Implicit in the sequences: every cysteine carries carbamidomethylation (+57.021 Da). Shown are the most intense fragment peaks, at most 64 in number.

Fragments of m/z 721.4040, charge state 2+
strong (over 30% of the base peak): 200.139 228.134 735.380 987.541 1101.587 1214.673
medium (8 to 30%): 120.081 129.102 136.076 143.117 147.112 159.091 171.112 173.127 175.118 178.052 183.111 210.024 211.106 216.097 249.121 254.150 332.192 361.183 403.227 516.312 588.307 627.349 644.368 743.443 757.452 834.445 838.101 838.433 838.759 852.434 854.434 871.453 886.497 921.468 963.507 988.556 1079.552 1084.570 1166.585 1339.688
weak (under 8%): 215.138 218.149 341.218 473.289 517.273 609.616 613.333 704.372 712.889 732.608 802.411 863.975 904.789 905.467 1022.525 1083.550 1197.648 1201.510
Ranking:
  ININTELQLANAK, probability 0.99
PTMs: none
Elemental formula: C62H108N18O21
Theoretical neutral mass: 1440.7936 Da
Matched intensity: 47%
Cleavages seen: 11 of 12
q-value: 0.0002
Neutral mass: 1440.793 Da
Interpreted peaks: y1+ (147.112), y2+ (218.149), y3+ (332.192), y4+ (403.227), y5+ (516.312), y6+ (644.368), y7+ (757.452), y8+ (886.497), y9+ (987.541), y10+ (1101.587), y11+ (1214.673), b2+ (228.134), b3+ (341.218), y1-H2O+ (129.102), y6-NH3+ (627.349), y10-NH3+ (1084.570), y11-NH3+ (1197.648), b2-NH3+ (211.106), a2+ (200.139), parent-NH3++ (712.889), internal NT (216.097)

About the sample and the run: Digest: trypsin. Acquired on LTQ Orbitrap Elite with HCD.